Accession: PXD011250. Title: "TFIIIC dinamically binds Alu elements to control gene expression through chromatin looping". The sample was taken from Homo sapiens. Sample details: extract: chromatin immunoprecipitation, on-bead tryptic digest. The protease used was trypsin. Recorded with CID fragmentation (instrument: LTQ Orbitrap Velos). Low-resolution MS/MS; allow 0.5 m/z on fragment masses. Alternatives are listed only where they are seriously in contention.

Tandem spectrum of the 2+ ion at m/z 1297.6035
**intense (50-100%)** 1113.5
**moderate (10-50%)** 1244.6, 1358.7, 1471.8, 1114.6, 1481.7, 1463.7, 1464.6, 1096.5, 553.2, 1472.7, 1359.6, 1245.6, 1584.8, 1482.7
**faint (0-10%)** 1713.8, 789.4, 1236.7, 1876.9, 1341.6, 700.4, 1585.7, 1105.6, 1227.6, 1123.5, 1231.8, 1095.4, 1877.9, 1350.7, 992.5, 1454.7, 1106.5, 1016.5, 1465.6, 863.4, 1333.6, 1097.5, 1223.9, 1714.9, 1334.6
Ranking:
- EQQNAFYEILNMPNLNEEQRN [firm]
Mods: none | Formula: C110H168N32O39S | Mass error: +2.2 ppm | Intensity explained: 92% | Cleavages seen: 9 of 20 | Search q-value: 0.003 | Protein: Immunoglobulin G-binding protein A (spa, P38507) | Organism: Staphylococcus aureus | Cleavage: one end was not made by the enzyme | Order not fixed by the main ion series: E1-F6, N14-L15, N16-N21
Peak assignments:
- 789.4: y6+
- 1016.5: y8+
- 1113.5: y9+
- 1244.6: y10+
- 1358.7: y11+
- 1471.8: y12+
- 1584.8: y13+
- 1713.8: y14+
- 1876.9: y15+
- 1123.5: b9+
- 1236.7: b10+
- 1350.7: b11+
- 1481.7: b12+
- 1096.5: y9-NH3+
- 1227.6: y10-NH3+
- 1341.6: y11-NH3+
- 1454.7: y12-NH3+
- 553.2: b5-H2O+
- 700.4: b6-H2O+
- 863.4: b7-H2O+
- 992.5: b8-H2O+
- 1105.6: b9-H2O+
- 1333.6: b11-NH3+
- 1463.7: b12-H2O+
- 1097.5: y9-NH3+ isotope
- 1114.6: y9+ isotope
- 1245.6: y10+ isotope
- 1334.6: b11-NH3+ isotope
- 1359.6: y11+ isotope
- 1472.7: y12+ isotope
- 1482.7: b12+ isotope
- 1585.7: y13+ isotope
- 1714.9: y14+ isotope
- 1877.9: y15+ isotope